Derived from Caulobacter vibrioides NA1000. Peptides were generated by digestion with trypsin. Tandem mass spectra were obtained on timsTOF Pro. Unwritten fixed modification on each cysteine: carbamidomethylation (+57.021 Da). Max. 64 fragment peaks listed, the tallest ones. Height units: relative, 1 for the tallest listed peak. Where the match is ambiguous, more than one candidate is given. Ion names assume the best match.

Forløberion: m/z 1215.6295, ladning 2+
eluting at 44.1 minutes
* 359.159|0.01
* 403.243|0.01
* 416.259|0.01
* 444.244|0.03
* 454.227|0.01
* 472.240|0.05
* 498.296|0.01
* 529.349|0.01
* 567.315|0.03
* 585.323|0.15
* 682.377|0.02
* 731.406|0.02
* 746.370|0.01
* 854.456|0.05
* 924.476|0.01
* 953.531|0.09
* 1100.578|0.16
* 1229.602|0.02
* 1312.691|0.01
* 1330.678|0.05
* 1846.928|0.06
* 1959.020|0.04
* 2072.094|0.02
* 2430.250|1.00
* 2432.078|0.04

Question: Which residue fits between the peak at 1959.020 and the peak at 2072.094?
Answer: A residue mass of 113.084, that of leucine or isoleucine (L/I), matches the observed gap of 113.074.

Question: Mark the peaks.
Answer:
416.259  y4
529.349  y5 +L
731.406  y7 +SD
1229.602  y12
1959.020  y19
2072.094  y20 +I
359.159  b4
472.240  b5 +I
585.323  b6 +L
682.377  b7 +P
854.456  b9 +TA
953.531  b10 +V
1100.578  b11 +F
1330.678  b13 +TE
454.227  b5-H2O
567.315  b6-H2O
1312.691  b13-H2O
444.244  a5
2430.250  precursor

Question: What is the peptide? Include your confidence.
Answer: ASAEILPTAVFTEPNTGSDLGALR
P(correct): 99%
Close rivals: none

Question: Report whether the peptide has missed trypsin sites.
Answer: It has none.

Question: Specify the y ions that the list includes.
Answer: y4, y5, y7, y12, y19 and y20.

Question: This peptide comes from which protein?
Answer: Acyl-CoA dehydrogenase (CCNA_03184, A0A0H3CAZ0), residues 287 to 310.

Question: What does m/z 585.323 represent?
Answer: Ion: b6. m/z: 585.323. Corresponds to the first 6 residues (ASAEIL), charge 1+.